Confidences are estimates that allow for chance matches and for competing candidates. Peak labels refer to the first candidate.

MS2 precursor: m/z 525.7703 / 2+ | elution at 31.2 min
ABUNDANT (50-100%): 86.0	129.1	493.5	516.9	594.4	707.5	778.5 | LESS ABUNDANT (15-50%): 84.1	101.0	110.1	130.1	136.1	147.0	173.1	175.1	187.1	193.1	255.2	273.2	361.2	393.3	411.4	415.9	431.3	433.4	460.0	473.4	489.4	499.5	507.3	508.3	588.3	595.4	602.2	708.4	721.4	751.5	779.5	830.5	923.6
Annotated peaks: 175.1 -> y1 +R; 393.3 -> y3 +AF; 507.3 -> y4 +N; 594.4 -> y5 +S; 707.5 -> y6 +L; 778.5 -> y7 +A; 273.2 -> b3 +NGT; 489.4 -> y4-18; 431.3 -> y8-18^2+; 460.0 -> y9-18^2+; 255.2 -> b3-18; 516.9 -> parent-18^2+; 86.0 -> imm. L/I; 595.4 -> y5 iso1; 708.4 -> y6 iso1; 779.5 -> y7 iso1
Peptide call: NGTALSNAFR
Match probability: 99%
Modified residues: none
Molecular formula: C44H71N15O15
Monoisotopic mass: 1049.5254 Da
Error: +0.6 ppm
Bond coverage: 6 of 9
Species: Toxoplasma gondii
Precursor neutral mass: 1049.526 Da
Residues the ladder does not order: N1-T3, A8-F9

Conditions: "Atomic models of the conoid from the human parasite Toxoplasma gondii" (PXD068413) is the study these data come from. Material from Toxoplasma gondii was analysed. The digestion used trypsin. The instrument in this experiment was Orbitrap Eclipse. Fragment masses are of low resolution, good to about 0.5 m/z.